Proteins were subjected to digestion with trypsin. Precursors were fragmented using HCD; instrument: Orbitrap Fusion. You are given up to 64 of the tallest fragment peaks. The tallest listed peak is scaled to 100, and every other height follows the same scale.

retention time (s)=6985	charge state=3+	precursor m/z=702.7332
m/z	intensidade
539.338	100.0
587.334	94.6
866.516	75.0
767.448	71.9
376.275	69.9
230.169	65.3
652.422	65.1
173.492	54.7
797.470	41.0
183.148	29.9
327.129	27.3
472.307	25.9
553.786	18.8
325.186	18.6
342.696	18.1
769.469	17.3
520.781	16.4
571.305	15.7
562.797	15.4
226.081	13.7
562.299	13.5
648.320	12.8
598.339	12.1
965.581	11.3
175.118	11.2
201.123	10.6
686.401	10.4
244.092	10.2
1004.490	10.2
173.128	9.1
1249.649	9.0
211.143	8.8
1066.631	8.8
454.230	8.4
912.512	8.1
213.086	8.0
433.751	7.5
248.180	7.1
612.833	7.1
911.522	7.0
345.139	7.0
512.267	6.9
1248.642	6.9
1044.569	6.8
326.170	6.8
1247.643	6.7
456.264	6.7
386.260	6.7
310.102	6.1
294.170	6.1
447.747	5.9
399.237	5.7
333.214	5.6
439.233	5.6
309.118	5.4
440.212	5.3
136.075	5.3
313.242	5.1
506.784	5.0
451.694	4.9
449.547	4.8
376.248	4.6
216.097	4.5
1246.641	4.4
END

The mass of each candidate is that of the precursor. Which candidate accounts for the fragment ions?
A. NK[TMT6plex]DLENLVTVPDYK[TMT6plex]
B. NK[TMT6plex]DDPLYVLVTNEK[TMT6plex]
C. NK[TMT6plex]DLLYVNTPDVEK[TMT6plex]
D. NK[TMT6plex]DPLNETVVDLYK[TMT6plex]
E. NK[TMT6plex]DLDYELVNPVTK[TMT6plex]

Answer D: NK[TMT6plex]DPLNETVVDLYK[TMT6plex]. Ion types: b and y; matched: 5 for A, 5 for B, 4 for C, 17 for D and 4 for E.

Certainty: 98%
Assignments:
- imm Y, 136.075
- int(TV-CO), 173.128
- int(PL-CO), 183.148
- int(TV), 201.123
- int(PL), 211.143
- int(DP), 213.086
- int(NE-CO), 216.097
- int(NE-H2O), 226.081
- tag ion, 230.169
- int(NE), 244.092
- b3++, 294.170
- int(PLN), 325.186
- int(DPL), 326.170
- int(NET-H2O), 327.129
- b4++, 342.696
- int(NET), 345.139
- y1, 376.275
- b5++, 399.237
- int(DPLN), 440.212
- b6-NH3++, 447.747
- int(PLNE), 454.230
- b6++, 456.264
- b2, 472.307
- b7-NH3++, 512.267
- b7++, 520.781
- y2, 539.338
- b8-H2O++, 562.299
- b8-NH3++, 562.797
- b8++, 571.305
- b3, 587.334
- y8++, 598.339
- y3, 652.422
- y4, 767.448
- b5, 797.470
- y5, 866.516
- y6, 965.581
- y7, 1066.631